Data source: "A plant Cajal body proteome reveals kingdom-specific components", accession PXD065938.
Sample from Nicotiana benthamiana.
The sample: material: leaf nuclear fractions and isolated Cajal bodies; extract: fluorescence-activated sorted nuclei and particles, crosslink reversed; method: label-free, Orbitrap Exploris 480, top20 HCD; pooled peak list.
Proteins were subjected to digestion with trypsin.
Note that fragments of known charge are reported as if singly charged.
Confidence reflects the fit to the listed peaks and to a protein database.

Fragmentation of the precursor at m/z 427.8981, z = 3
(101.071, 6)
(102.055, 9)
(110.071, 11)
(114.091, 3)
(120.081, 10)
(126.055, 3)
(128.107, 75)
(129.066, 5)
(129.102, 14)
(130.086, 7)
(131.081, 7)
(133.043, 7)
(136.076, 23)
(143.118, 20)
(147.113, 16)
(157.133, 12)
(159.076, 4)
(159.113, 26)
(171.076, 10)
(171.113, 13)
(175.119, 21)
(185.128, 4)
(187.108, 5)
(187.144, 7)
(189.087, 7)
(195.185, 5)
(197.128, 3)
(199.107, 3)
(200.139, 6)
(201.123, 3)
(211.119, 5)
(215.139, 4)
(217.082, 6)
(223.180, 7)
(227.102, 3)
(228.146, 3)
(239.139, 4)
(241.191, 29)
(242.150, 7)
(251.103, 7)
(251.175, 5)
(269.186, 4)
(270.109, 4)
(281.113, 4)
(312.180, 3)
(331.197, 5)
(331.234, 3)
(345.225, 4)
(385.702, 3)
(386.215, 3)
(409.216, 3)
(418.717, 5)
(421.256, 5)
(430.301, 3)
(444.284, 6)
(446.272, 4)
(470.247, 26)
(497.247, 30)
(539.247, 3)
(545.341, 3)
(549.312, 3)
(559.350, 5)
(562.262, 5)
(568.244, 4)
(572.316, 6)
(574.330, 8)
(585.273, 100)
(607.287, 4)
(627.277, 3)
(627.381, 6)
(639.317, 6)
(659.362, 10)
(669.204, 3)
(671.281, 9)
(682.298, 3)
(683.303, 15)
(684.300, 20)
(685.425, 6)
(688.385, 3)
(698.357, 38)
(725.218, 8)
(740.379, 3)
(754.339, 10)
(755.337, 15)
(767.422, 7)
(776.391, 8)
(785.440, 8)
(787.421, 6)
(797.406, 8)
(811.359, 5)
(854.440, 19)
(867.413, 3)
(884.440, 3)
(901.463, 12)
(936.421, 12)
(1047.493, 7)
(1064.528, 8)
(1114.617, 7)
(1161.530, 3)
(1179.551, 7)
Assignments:
* 147.113 = y1 +K
* 331.234 = y3 +AI
* 430.301 = y4 +V
* 559.350 = y5 +E
* 688.385 = y6 +E
* 785.440 = y7 +P
* 228.146 = b2 +AR
* 497.247 = b5 +PGD
* 129.102 = y1-H2O
* 130.086 = y1-NH3
* 767.422 = y7-H2O
* 470.247 = y9-H2O^2
* 211.119 = b2-NH3
* 102.055 = imm E
Shortlist:
1. ARPGDPEEVAIK (0.90)
Molecular formula: C55H92N16O19 | Calculated mass: 1280.6725 Da | Backbone bonds with an ion: 7 of 11 | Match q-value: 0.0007 | Stretches of unproven order: A1-R2, P3-D5, A10-I11